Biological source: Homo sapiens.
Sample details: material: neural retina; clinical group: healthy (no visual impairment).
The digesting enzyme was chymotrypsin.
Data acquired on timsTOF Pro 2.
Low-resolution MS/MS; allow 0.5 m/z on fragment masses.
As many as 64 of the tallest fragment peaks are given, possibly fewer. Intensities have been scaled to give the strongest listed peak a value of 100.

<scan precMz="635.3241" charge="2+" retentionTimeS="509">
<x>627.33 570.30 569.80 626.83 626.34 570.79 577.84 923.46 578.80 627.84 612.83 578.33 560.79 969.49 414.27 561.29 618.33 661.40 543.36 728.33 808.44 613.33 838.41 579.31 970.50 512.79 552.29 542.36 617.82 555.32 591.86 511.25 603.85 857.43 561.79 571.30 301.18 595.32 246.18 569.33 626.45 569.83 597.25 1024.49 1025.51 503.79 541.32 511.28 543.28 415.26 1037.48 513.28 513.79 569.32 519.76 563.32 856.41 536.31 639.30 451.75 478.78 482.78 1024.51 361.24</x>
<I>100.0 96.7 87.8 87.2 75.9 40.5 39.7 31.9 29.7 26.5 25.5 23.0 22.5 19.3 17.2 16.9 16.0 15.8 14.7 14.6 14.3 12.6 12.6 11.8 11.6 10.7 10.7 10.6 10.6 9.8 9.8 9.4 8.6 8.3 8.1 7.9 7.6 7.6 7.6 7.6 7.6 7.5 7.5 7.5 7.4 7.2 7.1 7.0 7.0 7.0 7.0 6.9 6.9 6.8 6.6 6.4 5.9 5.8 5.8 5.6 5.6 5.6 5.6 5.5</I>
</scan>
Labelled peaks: y2 +NL at 246.18, y6 at 728.33, y7 +K at 856.41, y8 +I at 969.49, y10++ +GK at 577.84, b3 +DGK at 301.18, b4 +I at 414.27, b5 +K at 542.36, b7 +HE at 808.44, b8 +D at 923.46, b9 +T at 1024.49, b9++ at 512.79, b10++ +N at 569.80, y7-H2O at 838.41, b6-H2O at 661.40, precursor-H2O++ at 626.34, y8 13C at 970.50
Match: DGKIKHEDTNL - 70% / DGKLKHEDTNL - 25%
These differ only by I and L, which have the same mass.